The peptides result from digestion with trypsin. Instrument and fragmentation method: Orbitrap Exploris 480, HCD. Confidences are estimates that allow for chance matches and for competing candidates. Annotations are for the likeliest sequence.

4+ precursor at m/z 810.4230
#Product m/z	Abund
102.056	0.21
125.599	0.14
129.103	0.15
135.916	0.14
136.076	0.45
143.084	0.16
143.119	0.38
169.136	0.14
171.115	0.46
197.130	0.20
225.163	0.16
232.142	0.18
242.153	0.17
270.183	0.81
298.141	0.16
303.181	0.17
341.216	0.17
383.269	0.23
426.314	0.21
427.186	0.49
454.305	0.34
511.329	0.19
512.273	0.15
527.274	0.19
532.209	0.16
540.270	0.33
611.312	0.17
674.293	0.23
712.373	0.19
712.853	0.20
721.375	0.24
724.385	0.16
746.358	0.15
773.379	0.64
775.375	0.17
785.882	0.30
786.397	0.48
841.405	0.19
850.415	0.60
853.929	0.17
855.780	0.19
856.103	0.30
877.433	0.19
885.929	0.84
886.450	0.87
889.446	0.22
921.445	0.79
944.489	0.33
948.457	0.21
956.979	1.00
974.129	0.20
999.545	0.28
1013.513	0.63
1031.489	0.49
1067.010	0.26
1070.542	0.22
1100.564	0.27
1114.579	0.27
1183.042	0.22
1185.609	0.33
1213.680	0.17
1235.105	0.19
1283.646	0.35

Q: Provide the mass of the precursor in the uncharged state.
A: M = (m/z − 1.00728) × 4 = 3237.663 Da.

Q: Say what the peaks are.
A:
Imm-E: 102.056
Imm-Y: 136.076
internal AA: 143.084
a2: 143.119
b2: 171.115
y2: 232.142
internal LAG: 242.153
b3: 270.183
internal PAE: 298.141
b4: 383.269
internal PAEE: 427.186
b5: 454.305
b6: 511.329
y5: 527.274
internal PAEEI: 540.270
y13-H2O^2+: 712.373
y13-NH3^2+: 712.853
y13^2+: 721.375
y7: 773.379
y14^2+: 785.882
y15-H2O^2+: 841.405
y15^2+: 850.415
y16-CH4SO^2+: 853.929
y24^3+: 855.780
y16-NH3^2+: 877.433
y16^2+: 885.929
y8: 886.450
y17-CH4SO^2+: 889.446
y17^2+: 921.445
y18-NH3^2+: 948.457
y18^2+: 956.979
y9: 999.545
y19^2+: 1013.513
b11: 1100.564
y10: 1114.579
y11: 1185.609

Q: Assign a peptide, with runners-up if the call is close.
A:
* GLVLAGYPAEEILAAAEEQQADLIVM[+15.9949]GTHGR [99%]